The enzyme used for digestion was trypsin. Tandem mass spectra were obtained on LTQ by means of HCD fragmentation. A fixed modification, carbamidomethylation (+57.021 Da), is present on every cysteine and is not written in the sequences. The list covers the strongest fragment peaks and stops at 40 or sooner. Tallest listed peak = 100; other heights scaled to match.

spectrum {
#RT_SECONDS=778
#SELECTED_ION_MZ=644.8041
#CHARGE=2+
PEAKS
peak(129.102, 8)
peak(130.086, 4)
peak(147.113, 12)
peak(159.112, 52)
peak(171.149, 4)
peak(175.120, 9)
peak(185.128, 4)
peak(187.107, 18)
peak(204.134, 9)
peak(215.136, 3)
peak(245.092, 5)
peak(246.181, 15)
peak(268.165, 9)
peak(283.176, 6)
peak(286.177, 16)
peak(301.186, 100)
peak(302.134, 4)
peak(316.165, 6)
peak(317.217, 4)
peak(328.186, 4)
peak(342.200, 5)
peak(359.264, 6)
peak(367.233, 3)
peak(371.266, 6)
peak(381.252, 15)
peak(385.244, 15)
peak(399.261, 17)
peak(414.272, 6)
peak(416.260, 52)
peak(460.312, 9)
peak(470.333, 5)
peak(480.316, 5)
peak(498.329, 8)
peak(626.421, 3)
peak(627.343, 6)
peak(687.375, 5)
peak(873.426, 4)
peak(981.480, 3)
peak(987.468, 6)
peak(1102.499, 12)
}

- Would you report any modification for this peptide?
  No.

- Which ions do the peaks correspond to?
  147.113 [y1 +K]; 204.134 [y2 +G]; 301.186 [y3 +P]; 414.272 [y4 +L]; 873.426 [y9]; 987.468 [y11 +GG]; 1102.499 [y12 +D]; 187.107 [b2 +SV]; 302.134 [b3 +D]; 129.102 [y1-H2O]; 130.086 [y1-NH3]; 283.176 [y3-H2O]; 159.112 [a2]; 268.165 [LPG internal]

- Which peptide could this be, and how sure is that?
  {"SVDGGGESADLPGK": 0.99}